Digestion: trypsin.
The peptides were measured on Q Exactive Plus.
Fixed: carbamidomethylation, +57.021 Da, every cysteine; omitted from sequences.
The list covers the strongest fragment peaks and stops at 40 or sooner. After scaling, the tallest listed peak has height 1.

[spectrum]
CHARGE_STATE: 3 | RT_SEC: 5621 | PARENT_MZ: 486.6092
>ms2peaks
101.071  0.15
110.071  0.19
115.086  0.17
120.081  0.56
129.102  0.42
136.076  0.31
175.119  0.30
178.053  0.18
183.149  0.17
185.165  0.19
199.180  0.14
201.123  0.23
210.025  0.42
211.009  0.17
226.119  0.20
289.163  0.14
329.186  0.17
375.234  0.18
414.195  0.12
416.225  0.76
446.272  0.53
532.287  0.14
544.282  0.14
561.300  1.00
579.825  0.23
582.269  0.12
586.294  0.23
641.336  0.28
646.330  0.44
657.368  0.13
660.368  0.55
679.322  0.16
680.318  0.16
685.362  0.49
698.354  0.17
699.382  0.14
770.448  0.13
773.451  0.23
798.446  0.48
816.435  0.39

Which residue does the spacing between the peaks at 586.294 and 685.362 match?
A difference of 99.068 is observed; it matches valine (V), residue mass 99.068.

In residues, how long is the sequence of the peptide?
Residues: 14.

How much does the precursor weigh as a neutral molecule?
The value is 1456.806 Da, the product of (m/z − 1.00728) and 3.

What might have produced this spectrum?
1. VGGRN(deam)TVLVDALSR, probability 90%

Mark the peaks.
561.300 (y5); 660.368 (y6); 446.272 (y4); 685.362 (b7); 798.446 (b8); 129.102 (a2); 175.119 (y1); 201.123 (int. TV); 586.294 (b6); 773.451 (y7); 375.234 (y3); 657.368 (a7); 770.448 (a8)

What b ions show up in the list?
b6, b7 and b8.

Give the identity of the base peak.
m/z 561.300 is labelled y5, which refers to the last 5 residues (DALSR), charge 1+.

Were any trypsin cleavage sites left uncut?
1, located after R4.